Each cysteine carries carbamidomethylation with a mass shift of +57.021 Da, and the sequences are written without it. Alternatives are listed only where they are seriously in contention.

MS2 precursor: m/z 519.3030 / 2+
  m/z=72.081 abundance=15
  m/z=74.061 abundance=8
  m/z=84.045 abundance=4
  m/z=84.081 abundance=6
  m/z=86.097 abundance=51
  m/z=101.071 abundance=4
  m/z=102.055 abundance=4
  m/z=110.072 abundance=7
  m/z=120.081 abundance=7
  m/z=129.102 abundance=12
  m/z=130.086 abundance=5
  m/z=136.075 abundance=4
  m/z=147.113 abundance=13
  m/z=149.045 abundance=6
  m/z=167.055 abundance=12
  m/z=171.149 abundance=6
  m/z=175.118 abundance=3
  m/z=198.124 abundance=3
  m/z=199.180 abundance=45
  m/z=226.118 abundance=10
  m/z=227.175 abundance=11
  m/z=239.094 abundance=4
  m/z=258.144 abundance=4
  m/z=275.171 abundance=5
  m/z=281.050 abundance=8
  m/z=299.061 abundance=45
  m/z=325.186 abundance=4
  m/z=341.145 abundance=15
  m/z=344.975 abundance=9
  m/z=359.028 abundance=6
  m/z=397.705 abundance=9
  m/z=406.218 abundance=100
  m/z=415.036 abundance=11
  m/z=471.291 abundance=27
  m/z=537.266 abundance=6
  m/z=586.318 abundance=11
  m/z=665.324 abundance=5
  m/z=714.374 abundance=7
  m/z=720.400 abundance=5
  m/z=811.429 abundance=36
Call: LIPQDPVQK (firm, 99%)
Elemental formula: C47H80N12O14 | Bonds covered: 6 of 8 | Protein: GST N-terminal domain-containing protein (NEZAVI_LOCUS8338, A0A9P0HAN4) | Residues: 114-122 | Protein's organism: Nezara viridula | Observed mass: 1036.591 Da | Residues whose order the peaks leave open: P6-V7
Identified fragments:
* 72.081 = imm. V
* 84.045 = imm. Q-NH3
* 84.081 = imm. K-NH3
* 86.097 = imm. L/I
* 101.071 = imm. Q
* 129.102 = y1-H2O+
* 130.086 = y1-NH3+
* 147.113 = y1+
* 198.124 = PQ-CO internal
* 199.180 = a2+
* 226.118 = PQ internal
* 227.175 = b2+
* 258.144 = y2-NH3+
* 275.171 = y2+
* 325.186 = PVQ internal
* 341.145 = PQD internal
* 397.705 = y7-NH3++
* 406.218 = y7++
* 471.291 = y4+
* 537.266 = PQDPV internal
* 586.318 = y5+
* 665.324 = PQDPVQ internal
* 714.374 = y6+
* 811.429 = y7+

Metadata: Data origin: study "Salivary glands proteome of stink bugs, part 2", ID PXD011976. Species sampled: Nezara viridula. Recorded for this sample: material: salivary glands; sex and stage: mature female; extract: soluble protein extract, trypsin digest. Protein digestion was performed with trypsin. Acquired on Q Exactive Plus.